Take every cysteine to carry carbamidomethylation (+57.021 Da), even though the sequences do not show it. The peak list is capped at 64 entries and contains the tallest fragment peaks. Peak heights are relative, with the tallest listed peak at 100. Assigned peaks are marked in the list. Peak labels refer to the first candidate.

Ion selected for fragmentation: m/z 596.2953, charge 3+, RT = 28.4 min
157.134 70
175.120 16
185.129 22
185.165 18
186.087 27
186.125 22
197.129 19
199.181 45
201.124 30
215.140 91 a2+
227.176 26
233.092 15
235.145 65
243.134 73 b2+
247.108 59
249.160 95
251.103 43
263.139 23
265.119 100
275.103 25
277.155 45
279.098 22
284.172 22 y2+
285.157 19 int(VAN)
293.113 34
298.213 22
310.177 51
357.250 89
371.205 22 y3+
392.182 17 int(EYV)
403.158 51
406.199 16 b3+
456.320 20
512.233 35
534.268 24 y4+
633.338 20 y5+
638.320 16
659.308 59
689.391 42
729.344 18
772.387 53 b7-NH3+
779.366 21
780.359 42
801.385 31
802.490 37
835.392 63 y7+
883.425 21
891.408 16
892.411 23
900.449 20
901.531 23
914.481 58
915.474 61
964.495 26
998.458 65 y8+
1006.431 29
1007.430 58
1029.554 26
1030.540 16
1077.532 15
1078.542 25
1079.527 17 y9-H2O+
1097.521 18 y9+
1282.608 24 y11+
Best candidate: LEYVANVYSDVYSHK [0.99]
Modifications: none
Calculated monoisotopic mass: 1785.8574 Da
Backbone bonds with an ion: 10 of 14
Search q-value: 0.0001
Precursor neutral mass: 1785.864 Da
Residues the ladder does not order: L1-E2, A5-N6, S9-D10, H14-K15

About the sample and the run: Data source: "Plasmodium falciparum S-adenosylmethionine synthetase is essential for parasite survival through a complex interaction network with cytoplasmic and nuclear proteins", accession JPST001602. Experimental condition: organism: Plasmodium falciparum; strain: NF54; extract: streptavidin pull-down of biotinylated proteins; method: nanoLC-MS/MS Orbitrap Exploris 480 DDA positive mode. Digest: trypsin. Note that fragmentation was by HCD.